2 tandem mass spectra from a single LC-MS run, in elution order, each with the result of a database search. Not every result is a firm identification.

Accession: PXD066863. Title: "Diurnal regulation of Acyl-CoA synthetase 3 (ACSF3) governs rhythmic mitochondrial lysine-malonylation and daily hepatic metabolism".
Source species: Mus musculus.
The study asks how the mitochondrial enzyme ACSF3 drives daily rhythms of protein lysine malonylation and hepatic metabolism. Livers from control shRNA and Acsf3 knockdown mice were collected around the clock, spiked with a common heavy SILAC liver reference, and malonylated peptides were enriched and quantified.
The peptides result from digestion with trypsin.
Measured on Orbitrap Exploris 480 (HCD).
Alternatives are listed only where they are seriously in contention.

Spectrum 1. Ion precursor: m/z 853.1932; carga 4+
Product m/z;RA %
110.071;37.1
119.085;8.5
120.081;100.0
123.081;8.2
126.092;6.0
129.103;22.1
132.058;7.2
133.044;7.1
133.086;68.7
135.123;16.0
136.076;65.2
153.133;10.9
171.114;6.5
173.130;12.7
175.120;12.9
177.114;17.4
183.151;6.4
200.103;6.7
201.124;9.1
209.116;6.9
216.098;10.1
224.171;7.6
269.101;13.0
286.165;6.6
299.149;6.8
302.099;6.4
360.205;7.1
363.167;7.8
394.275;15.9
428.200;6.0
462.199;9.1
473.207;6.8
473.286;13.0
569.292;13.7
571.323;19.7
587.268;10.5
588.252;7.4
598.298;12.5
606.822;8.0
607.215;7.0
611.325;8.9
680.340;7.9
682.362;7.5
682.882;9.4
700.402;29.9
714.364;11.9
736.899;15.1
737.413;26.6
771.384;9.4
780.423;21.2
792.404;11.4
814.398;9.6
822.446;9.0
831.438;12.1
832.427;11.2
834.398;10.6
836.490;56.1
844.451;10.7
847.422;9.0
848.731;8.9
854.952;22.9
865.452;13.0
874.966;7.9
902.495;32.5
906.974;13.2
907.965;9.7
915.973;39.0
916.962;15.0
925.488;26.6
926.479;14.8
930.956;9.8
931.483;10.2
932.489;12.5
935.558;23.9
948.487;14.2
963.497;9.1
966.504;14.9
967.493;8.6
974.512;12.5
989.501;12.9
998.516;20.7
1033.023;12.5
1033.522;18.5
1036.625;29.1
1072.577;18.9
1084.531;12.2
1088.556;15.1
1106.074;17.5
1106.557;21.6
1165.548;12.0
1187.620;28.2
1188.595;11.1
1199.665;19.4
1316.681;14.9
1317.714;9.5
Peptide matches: none found

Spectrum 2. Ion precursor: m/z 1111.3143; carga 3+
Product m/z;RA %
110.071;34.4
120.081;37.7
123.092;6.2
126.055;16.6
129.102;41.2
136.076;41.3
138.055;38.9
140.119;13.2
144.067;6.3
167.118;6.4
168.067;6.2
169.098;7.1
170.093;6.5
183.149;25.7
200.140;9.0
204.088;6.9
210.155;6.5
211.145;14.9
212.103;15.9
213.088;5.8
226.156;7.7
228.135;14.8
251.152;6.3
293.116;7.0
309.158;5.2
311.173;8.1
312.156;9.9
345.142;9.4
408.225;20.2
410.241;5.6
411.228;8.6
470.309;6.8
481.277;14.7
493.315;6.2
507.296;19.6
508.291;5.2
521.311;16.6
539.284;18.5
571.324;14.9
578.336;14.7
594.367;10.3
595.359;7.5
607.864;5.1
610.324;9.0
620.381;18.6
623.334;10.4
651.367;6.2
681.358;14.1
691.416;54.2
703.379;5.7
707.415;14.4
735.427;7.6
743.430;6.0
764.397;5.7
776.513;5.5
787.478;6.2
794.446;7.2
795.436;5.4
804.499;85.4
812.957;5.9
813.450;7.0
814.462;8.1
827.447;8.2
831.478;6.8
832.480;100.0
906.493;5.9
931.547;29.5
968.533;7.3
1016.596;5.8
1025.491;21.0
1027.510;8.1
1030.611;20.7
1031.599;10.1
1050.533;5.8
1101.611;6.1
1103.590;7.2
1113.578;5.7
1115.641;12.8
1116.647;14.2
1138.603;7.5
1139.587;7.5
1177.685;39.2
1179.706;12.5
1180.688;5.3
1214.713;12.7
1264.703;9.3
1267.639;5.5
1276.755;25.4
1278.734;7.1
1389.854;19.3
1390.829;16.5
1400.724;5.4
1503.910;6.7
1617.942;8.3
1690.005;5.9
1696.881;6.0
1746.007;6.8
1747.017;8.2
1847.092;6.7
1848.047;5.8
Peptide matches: no peptide assigned